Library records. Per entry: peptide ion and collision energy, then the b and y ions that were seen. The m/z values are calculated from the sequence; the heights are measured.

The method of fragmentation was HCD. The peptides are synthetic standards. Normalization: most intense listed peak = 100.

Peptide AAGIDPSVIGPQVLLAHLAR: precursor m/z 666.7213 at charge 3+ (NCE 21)
143.081 5 b2
175.119 1 y1
200.103 8 b3
246.156 1 y2
313.187 19 b4
340.714 1 y6 2+
359.240 1 y3
397.256 1 y7 2+
428.214 29 b5
496.299 2 y4
559.346 2 y10 2+
567.336 2 y5
587.856 9 y11 2+
612.299 1 b7
644.398 17 y12 2+
680.420 2 y6
693.933 3 y13 2+
711.367 3 b8
737.449 5 y14 2+
785.975 100 y15 2+
793.504 1 y7
820.462 1 b17 2+
824.451 2 b9
843.489 75 y16 2+
892.573 1 y8
900.031 2 y17 2+
928.541 10 y18 2+
1106.584 1 b12
1117.684 2 y10
1174.705 3 y11
1287.790 1 y12

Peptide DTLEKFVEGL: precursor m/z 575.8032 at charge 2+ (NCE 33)
132.102 77 y1
189.123 100 y2
217.082 43 b2
318.166 10 y3
330.166 9 b3
417.234 3 y4
459.209 18 b4
467.766 2 y8 2+
518.290 13 y9 2+
564.303 4 y5
587.304 8 b5
692.398 23 y6
734.372 25 b6
821.440 25 y7
833.440 13 b7
934.524 16 y8
962.483 6 b8
1019.504 3 b9

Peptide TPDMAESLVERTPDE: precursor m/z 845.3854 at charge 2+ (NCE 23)
148.060 1 y1
199.108 2 b2
263.087 1 y2
314.135 5 b3
360.140 11 y3
445.175 5 b4
461.188 4 y4
516.212 5 b5
615.295 1 b11 2+
617.289 6 y5
623.302 1 y11 2+
645.255 6 b6
665.819 3 b12 2+
688.822 1 y12 2+
714.345 1 b13 2+
732.287 3 b7
746.332 10 y6
746.335 10 y13 2+
771.859 6 b14 2+
794.862 6 y14 2+
845.371 100 b8
845.400 100 y7
944.439 3 b9
958.484 5 y8
1045.516 11 y9
1073.482 2 b10
1174.559 10 y10
1229.583 3 b11
1245.596 8 y11
1330.631 8 b12
1376.636 2 y12
1491.663 3 y13
1588.716 1 y14